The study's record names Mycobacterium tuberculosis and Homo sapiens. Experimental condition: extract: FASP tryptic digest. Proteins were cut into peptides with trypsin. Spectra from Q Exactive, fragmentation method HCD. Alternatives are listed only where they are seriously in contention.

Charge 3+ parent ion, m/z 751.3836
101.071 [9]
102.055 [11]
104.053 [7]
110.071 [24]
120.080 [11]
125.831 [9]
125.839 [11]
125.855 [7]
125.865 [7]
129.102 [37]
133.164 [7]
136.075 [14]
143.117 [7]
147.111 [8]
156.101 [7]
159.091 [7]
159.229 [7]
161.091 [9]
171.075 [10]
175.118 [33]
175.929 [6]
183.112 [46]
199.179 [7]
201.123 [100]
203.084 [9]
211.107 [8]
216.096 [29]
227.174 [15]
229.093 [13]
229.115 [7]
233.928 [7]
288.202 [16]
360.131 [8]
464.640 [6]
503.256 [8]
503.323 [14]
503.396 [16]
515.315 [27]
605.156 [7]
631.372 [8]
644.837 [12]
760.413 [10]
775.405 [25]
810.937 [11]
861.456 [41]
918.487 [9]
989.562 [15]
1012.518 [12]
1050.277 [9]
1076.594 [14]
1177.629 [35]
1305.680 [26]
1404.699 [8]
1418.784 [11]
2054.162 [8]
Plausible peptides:
#1 EVSTNTAMIQTSKTEITELR: almost certain
Mods: none | Chemical formula: C93H162N26O36S | Monoisotopic mass: 2251.1366 Da | Mass error: -3.4 ppm | Matched intensity: 54% | Bonds covered: 14 of 19 | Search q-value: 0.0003 | From protein: Keratin, type I cytoskeletal 13 (KRT13, P13646) | Organism: Homo sapiens | Measured neutral mass: 2251.129 Da
Ion assignments: immonium Q 101.071, a1+ 102.055, immonium M 104.053, y1+ 175.118, a2+ 201.123, int. AM 203.084, b2-H2O+ 211.107, int. TN 216.096, b2+ 229.115, y2+ 288.202, y5+ 631.372, y11-NH3++ 644.837, y6+ 760.413, y13++ 775.405, y14++ 810.937, y7+ 861.456, y16++ 918.487, y8+ 989.562, y18++ 1012.518, y9+ 1076.594, y10+ 1177.629, y11+ 1305.680, y12+ 1418.784